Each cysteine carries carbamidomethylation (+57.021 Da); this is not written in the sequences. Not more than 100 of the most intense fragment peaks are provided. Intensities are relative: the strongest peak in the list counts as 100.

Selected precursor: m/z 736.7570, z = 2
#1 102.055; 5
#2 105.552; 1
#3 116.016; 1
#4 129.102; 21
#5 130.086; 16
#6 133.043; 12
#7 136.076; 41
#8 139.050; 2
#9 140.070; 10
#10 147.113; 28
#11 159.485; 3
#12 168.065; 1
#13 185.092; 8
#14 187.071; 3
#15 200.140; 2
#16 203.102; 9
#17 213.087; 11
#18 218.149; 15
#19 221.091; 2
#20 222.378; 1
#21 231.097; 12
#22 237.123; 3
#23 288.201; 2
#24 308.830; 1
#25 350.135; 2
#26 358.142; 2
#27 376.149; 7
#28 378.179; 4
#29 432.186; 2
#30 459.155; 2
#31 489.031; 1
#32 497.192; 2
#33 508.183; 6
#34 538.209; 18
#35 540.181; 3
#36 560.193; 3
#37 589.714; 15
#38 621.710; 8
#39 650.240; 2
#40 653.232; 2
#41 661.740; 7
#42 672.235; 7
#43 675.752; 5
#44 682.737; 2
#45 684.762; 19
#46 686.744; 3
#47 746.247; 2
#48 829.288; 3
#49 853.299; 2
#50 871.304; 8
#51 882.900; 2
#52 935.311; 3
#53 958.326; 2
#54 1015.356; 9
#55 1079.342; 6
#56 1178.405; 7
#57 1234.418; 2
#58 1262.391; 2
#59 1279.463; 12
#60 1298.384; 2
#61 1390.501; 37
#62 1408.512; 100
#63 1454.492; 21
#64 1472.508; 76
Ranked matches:
* ETYGEM(+15.99)ADCCAK + a sodium ion in place of a proton (+21.982 Da) (site open), 0.90
Protein: Albumin (ALB, P02768)
Annotated peaks:
  102.055 a1
  129.102 y1-H2O
  130.086 y1-NH3
  133.043 imm C(cam)
  136.076 imm Y
  147.113 y1
  200.140 y2-H2O
  203.102 a2
  213.087 b2-H2O
  218.149 y2
  231.097 b2
  376.149 b3-H2O
  378.179 y3
  508.183 y9-CH4SO 2+
  538.209 y4
  540.181 y9 2+
  589.714 y10-CH4SO 2+
  621.710 y10 2+
  653.232 y5
  672.235 y11 2+
  853.299 y7-H2O
  871.304 y7
  935.311 b8
  1015.356 y9-CH4SO
  1079.342 y9
  1279.463 y11-CH4SO
  1472.508 precursor

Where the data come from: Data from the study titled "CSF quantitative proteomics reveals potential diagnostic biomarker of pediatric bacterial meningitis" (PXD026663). The sample material stems from Homo sapiens. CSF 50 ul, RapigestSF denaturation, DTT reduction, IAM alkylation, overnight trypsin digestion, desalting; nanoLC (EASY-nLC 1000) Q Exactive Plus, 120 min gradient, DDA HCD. Sample details: material: cerebrospinal fluid. Digest: trypsin. The software merged each recognised isotope cluster into one peak at charge 1.